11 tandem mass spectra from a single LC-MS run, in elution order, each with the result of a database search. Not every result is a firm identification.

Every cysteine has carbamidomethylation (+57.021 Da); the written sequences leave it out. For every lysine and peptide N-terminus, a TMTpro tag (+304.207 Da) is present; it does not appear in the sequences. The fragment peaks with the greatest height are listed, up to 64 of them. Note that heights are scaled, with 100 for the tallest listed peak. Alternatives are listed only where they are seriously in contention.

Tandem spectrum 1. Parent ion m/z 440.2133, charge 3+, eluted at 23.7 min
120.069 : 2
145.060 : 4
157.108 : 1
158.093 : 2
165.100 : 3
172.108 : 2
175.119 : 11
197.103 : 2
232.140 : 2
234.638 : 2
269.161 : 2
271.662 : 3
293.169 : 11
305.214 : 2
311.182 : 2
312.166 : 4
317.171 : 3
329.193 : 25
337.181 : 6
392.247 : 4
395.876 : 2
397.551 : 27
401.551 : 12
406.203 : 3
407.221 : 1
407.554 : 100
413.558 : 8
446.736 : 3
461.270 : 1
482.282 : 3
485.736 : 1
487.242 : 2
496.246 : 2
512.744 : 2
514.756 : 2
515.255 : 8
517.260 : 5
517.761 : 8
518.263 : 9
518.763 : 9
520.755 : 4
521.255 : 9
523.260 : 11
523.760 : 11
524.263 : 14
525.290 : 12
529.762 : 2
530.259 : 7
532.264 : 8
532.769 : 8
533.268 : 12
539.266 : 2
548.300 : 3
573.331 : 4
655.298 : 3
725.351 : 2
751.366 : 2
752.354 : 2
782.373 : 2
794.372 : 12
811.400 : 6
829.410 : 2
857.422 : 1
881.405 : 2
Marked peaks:
- 407.554: parent-H3PO4(3+)
- 329.193: y3
- 525.290: y5-NH3
- 175.119: y1
- 337.181: y6(2+)
- 392.247: b1
- 312.166: y3-NH3
- 165.100: y3(2+)
- 446.736: b6-H3PO4(2+)
- 271.662: y5(2+)
- 548.300: b3-H3PO4
- 311.182: y3-H2O
- 829.410: y8-H3PO4
- 305.214: cleaved tag
- 232.140: y2
- 158.093: y1-NH3
- 234.638: y4-NH3(2+)
- 157.108: y1-H2O
- 461.270: b2-H3PO4
Call: SS[Phospho]SMGRPGR [possible, 55%]; else SSS[Phospho]MGRPGR [possible, 40%]
Positional isomers that this scan does not fully resolve.
Measured neutral mass: 1317.618 Da

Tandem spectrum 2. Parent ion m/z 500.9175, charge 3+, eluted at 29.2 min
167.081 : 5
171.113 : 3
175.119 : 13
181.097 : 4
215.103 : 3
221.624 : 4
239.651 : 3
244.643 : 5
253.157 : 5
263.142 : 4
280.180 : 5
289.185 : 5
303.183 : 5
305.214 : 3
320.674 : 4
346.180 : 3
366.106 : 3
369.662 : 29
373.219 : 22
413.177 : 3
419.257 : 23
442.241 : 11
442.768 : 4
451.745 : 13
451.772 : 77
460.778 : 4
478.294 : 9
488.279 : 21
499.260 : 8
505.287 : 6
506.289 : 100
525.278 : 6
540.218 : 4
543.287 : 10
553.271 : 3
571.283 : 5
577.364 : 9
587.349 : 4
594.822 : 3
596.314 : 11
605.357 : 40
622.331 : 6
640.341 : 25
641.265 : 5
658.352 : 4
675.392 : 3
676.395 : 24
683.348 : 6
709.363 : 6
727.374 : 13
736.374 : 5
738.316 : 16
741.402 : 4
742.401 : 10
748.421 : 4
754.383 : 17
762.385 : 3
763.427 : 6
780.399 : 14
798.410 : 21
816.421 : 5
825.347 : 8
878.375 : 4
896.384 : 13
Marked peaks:
- 506.289: b2
- 605.357: b3
- 369.662: y6(2+)
- 640.341: y6-H3PO4
- 676.395: b4
- 419.257: b1
- 373.219: y3
- 798.410: y8-H3PO4
- 488.279: b2-H2O
- 738.316: y6
- 727.374: y7-H3PO4
- 896.384: y8
- 175.119: y1
- 442.241: y4-H3PO4
- 543.287: y5-H3PO4
- 577.364: a3
- 478.294: a2
- 825.347: y7
- 763.427: b5
- 641.265: y5
- 878.375: y8-H2O
- 587.349: b3-H2O
- 540.218: y4
- 320.674: y6-H3PO4(2+)
- 221.624: y4-H3PO4(2+)
- 413.177: y7(2+)
- 305.214: cleaved tag
- 171.113: VA internal
- 366.106: PTS[Phospho] internal
Call: NSVASPTS[Phospho]PTR [confident, 98%]
Mods: phosphorylation on S8
Measured neutral mass: 1499.731 Da

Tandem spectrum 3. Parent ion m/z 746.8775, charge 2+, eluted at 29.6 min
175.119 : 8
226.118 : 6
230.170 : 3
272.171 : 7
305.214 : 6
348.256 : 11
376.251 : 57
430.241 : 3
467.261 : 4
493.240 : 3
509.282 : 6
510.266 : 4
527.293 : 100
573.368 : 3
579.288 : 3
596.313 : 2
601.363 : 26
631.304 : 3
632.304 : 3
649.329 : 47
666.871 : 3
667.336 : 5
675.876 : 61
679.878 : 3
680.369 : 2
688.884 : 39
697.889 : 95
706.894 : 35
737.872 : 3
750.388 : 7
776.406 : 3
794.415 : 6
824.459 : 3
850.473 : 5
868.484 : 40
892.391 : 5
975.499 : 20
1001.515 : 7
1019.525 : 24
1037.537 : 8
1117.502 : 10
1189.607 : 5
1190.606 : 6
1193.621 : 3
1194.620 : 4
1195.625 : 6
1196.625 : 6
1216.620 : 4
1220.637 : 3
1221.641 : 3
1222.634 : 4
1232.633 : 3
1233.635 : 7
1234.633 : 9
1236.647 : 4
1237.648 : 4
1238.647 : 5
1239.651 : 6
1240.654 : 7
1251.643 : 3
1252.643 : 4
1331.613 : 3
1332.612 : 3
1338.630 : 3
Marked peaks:
- 527.293: y5
- 697.889: parent-H3PO4(2+)
- 376.251: b1
- 868.484: b6-H3PO4
- 601.363: b3
- 1019.525: y10-H3PO4
- 348.256: a1
- 1117.502: y10
- 175.119: y1
- 226.118: PQ internal
- 509.282: y5-H2O
- 305.214: cleaved tag
- 794.415: y8-H3PO4
- 892.391: y8
- 510.266: y5-NH3
- 573.368: a3
- 737.872: parent-H2O(2+)
- 430.241: y4
- 596.313: y6-H3PO4
Call: APQPTS[Phospho]PPASR [probable, 95%]
Mods: phosphorylation on S6
Measured neutral mass: 1491.740 Da

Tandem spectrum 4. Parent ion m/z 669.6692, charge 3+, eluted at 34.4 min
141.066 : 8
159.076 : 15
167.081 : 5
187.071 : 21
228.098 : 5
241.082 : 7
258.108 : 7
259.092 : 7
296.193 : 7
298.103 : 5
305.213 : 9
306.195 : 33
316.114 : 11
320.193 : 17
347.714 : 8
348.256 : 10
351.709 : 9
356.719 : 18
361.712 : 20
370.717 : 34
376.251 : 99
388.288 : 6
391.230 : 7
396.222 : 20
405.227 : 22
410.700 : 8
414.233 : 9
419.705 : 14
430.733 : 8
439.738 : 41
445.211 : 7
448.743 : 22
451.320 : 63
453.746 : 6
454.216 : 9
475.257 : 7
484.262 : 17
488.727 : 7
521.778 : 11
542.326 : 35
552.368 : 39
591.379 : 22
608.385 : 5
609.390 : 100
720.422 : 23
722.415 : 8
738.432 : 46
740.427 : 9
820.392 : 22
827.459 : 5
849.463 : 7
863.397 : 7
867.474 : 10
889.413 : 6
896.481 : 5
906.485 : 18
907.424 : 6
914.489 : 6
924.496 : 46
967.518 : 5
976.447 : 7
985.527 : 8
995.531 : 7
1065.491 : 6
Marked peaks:
- 609.390: y3
- 376.251: b1
- 451.320: y1
- 738.432: y4
- 924.496: y6
- 552.368: y2
- 542.326: b3-H3PO4
- 720.422: y4-H2O
- 591.379: y3-H2O
- 820.392: b5-H2O
- 187.071: GE internal
- 906.485: y6-H2O
- 159.076: SA internal
- 316.114: GEE internal
- 348.256: a1
- 867.474: y5
- 740.427: b5-H3PO4
- 305.213: cleaved tag
- 141.066: SA-H2O internal
- 985.527: b8-H3PO4
- 849.463: y5-H2O
- 995.531: y7
- 259.092: EE internal
- 241.082: EE-H2O internal
- 296.193: y3-H2O(2+)
- 258.108: AGE internal
- 1065.491: b8-H2O
- 453.746: y6-H2O(2+)
- 907.424: b6-H2O
- 914.489: b7-H3PO4
- 827.459: b6-H3PO4
- 298.103: GEE-H2O internal
Call: APS[Phospho]PTSSAGEEGTK [confident, 99%]
Mods: phosphorylation on S3
Measured neutral mass: 2005.986 Da

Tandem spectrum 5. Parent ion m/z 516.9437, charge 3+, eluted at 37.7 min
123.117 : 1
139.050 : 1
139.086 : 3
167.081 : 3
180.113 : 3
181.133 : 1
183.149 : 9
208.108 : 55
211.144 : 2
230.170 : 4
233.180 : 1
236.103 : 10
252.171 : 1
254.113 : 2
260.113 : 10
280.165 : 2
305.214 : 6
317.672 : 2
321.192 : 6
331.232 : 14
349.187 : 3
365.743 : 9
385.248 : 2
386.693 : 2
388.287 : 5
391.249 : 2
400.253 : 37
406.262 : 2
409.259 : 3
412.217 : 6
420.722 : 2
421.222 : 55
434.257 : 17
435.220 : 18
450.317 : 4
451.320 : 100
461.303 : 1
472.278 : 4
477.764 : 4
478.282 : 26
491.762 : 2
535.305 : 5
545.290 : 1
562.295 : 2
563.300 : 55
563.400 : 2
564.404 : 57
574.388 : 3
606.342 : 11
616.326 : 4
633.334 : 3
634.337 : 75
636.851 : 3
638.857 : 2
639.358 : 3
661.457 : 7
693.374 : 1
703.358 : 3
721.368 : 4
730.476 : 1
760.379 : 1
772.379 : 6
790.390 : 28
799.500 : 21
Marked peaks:
- 451.320: y1
- 634.337: b3
- 564.404: y2
- 563.300: b2
- 790.390: b5-H3PO4
- 434.257: b1
- 331.232: y3(2+)
- 606.342: a3
- 183.149: PL-CO internal
- 365.743: y4-H3PO4(2+)
- 661.457: y3
- 305.214: cleaved tag
- 535.305: a2
- 616.326: b3-H2O
- 721.368: b4
- 409.259: y5-H3PO4(2+)
- 703.358: b4-H2O
- 211.144: PL internal
- 406.262: a1
- 545.290: b2-H2O
- 693.374: a4
- 730.476: y4-H3PO4
Call: EEASS[Phospho]PLK [confident, 99%]
Mods: phosphorylation on S5
Measured neutral mass: 1547.809 Da

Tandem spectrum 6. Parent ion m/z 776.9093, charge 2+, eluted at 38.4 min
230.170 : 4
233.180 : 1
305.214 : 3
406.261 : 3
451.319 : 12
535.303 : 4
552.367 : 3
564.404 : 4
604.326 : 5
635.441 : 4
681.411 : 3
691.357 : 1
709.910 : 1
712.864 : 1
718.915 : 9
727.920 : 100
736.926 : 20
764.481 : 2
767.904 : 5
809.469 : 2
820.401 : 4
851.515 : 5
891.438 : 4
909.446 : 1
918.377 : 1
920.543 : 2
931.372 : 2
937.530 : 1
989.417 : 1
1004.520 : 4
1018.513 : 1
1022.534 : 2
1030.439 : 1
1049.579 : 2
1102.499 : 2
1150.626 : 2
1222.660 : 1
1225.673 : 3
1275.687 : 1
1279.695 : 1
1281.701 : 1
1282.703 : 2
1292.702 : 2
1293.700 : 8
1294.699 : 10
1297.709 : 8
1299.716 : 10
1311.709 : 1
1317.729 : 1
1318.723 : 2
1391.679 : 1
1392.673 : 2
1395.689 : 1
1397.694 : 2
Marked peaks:
- 727.920: parent-H3PO4(2+)
- 451.319: y1
- 767.904: parent-H2O(2+)
- 604.326: b3-H3PO4
- 851.515: y5
- 635.441: y3
- 1004.520: b7-H3PO4
- 891.438: b6-H3PO4
- 564.404: y2
- 535.303: b2
- 820.401: b5-H3PO4
- 406.261: b1
- 305.214: cleaved tag
- 1049.579: y7-H3PO4
- 1102.499: b7
- 920.543: y6-H3PO4
- 764.481: y4
- 989.417: b6
- 691.357: b4-H3PO4
- 918.377: b5
- 1018.513: y6
Call: TES[Phospho]SEALK [confident, 98%]
Mods: phosphorylation on S3
Measured neutral mass: 1551.804 Da

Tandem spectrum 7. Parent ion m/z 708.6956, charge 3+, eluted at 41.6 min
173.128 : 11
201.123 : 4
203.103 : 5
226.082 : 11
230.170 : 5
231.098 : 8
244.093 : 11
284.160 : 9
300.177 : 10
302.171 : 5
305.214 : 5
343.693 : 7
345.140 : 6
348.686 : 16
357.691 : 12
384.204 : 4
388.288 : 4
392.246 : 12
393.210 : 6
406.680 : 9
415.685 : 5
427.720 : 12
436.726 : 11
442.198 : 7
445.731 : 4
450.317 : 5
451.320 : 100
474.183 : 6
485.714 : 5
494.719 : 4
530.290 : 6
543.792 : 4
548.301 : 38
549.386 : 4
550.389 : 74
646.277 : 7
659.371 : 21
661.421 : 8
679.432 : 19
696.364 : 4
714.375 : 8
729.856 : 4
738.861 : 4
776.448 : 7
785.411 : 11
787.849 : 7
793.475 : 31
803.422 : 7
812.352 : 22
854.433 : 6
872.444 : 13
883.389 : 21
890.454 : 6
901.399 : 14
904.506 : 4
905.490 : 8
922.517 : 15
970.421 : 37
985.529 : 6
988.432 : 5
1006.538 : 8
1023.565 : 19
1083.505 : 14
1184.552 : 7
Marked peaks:
- 451.320: y1
- 550.389: y2
- 548.301: b3-H3PO4
- 970.421: b7-H2O
- 793.475: y4
- 812.352: b5-H2O
- 883.389: b6-H2O
- 679.432: y3
- 1023.565: y6
- 922.517: y5
- 901.399: b6
- 1083.505: b8-H2O
- 392.246: b1
- 173.128: SL-CO internal
- 244.093: EN internal
- 226.082: EN-H2O internal
- 284.160: SLT-H2O internal
- 661.421: y3-H2O
- 905.490: y5-NH3
- 231.098: TE internal
- 1006.538: y6-NH3
- 803.422: b6-H3PO4
- 776.448: y4-NH3
- 1184.552: b9-H2O
- 646.277: b3
- 890.454: b7-H3PO4
- 345.140: TEN internal
- 474.183: TENE internal
- 302.171: SLT internal
- 203.103: TE-CO internal
- 305.214: cleaved tag
- 988.432: b7
- 904.506: y5-H2O
- 201.123: SL internal
Call: SSS[Phospho]PSASLTENEVK [likely, 75%]; else SS[Phospho]SPSASLTENEVK [unlikely, 25%]
Positional isomers that this scan does not fully resolve.
Measured neutral mass: 2123.065 Da

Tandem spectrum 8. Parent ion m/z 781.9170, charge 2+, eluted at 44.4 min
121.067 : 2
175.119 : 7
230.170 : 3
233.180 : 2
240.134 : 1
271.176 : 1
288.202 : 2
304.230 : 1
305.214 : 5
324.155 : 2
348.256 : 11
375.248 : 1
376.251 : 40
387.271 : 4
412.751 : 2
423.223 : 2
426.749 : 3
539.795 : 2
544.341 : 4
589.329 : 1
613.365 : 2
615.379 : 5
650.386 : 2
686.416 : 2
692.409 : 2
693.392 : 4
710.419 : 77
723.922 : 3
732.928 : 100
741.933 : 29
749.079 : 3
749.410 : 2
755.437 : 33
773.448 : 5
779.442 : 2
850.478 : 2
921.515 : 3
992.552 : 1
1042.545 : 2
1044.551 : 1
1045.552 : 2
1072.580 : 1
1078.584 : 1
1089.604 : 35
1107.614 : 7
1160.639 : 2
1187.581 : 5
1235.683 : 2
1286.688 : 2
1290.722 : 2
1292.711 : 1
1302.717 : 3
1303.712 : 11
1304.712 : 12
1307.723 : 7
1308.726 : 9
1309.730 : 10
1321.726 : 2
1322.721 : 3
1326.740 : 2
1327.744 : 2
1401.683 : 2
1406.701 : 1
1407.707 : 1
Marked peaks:
- 732.928: parent-H3PO4(2+)
- 710.419: y6
- 376.251: b1
- 1089.604: y11-H3PO4
- 755.437: b6-H3PO4
- 348.256: a1
- 175.119: y1
- 615.379: b4
- 305.214: cleaved tag
- 1187.581: y11
- 544.341: b3
- 693.392: y6-NH3
- 387.271: y3
- 921.515: y9-H3PO4
- 779.442: y7-H3PO4
- 850.478: y8-H3PO4
- 692.409: y6-H2O
- 423.223: PPEV internal
- 613.365: y5
- 686.416: b5
- 288.202: y2
- 324.155: PPE internal
- 1078.584: b9-H3PO4
- 992.552: y10-H3PO4
- 271.176: y2-NH3
- 240.134: PAA internal
Call: APAAAS[Phospho]PPEVIR [confident, 99%]
Mods: phosphorylation on S6
Measured neutral mass: 1561.819 Da

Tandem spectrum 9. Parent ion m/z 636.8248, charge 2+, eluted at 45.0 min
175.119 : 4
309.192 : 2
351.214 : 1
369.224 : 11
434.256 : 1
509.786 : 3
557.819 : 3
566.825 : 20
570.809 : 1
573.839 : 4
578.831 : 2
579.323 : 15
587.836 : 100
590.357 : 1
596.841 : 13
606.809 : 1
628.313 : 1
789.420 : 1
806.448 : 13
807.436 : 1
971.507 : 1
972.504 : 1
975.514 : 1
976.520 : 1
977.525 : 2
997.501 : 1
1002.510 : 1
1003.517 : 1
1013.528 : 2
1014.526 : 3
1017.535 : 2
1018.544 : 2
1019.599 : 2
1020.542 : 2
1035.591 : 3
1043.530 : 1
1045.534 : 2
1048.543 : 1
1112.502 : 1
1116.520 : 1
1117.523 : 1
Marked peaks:
- 587.836: parent-H3PO4(2+)
- 806.448: b4-H3PO4
- 369.224: y3
- 175.119: y1
- 628.313: parent-NH3(2+)
- 351.214: y3-H2O
- 434.256: b1
- 590.357: b2
Call: ERFS[Phospho]PPR [probable, 95%]
Mods: phosphorylation on S4
Measured neutral mass: 1271.635 Da

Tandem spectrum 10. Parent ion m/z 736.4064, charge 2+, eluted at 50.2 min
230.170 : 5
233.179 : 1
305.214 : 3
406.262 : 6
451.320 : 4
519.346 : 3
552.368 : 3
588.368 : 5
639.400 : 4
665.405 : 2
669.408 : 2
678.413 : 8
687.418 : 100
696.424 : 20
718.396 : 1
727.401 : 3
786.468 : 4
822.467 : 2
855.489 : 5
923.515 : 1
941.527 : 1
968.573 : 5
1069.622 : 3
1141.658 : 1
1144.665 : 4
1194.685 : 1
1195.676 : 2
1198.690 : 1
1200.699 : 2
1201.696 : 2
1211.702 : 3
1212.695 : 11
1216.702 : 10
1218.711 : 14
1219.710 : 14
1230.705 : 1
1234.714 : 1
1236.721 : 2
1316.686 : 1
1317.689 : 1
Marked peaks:
- 687.418: parent-H3PO4(2+)
- 406.262: b1
- 588.368: b3-H3PO4
- 968.573: y6-H3PO4
- 855.489: y5-H3PO4
- 451.320: y1
- 639.400: y3
- 786.468: y4
- 552.368: y2
- 519.346: b2
- 727.401: parent-H2O(2+)
- 305.214: cleaved tag
- 822.467: b5-H3PO4
- 923.515: b6-H3PO4
Call: TLS[Phospho]FSTK [confident, 99%]
Mods: phosphorylation on S3
Measured neutral mass: 1470.798 Da

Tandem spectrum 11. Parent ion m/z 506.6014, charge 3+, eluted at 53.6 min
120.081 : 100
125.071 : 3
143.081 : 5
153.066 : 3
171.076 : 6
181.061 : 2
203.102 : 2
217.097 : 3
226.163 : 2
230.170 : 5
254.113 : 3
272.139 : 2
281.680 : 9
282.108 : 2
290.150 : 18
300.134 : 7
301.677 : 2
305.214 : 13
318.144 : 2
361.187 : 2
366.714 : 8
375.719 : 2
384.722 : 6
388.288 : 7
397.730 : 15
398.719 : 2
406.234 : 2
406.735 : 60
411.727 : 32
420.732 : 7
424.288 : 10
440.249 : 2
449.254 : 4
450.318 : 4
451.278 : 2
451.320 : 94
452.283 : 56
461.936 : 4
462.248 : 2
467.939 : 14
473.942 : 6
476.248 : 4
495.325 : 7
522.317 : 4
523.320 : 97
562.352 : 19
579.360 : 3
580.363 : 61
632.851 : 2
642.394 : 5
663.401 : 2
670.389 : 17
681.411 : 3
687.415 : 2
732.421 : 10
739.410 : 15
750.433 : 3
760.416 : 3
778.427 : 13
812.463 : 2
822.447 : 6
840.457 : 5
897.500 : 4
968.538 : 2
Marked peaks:
- 120.081: imm F
- 523.320: b2
- 451.320: y1
- 580.363: y2
- 452.283: b1
- 562.352: y2-H2O
- 670.389: b3
- 739.410: b4-H3PO4
- 305.214: cleaved tag
- 424.288: a1
- 281.680: y2-H2O(2+)
- 495.325: a2
- 473.942: parent-H3PO4(3+)
- 840.457: b5-H3PO4
- 642.394: a3
- 897.500: y5-H3PO4
- 449.254: y5-H3PO4(2+)
- 750.433: y4-H3PO4
- 681.411: y3
- 226.163: y1(2+)
- 375.719: y4-H3PO4(2+)
- 663.401: y3-H2O
- 968.538: y6-H3PO4
Call: FAFS[Phospho]TEK [confident, 98%]
Mods: phosphorylation on S4
Measured neutral mass: 1516.782 Da

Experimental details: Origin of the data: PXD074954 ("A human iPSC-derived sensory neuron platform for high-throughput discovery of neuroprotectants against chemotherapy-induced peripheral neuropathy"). This sample is of Homo sapiens origin. The sample: run type: fraction series; extract: Fe-NTA phosphopeptide enrichment; fraction: 11. Protein digestion was performed with trypsin. The spectra come from Orbitrap Ascend, and fragmentation was by HCD.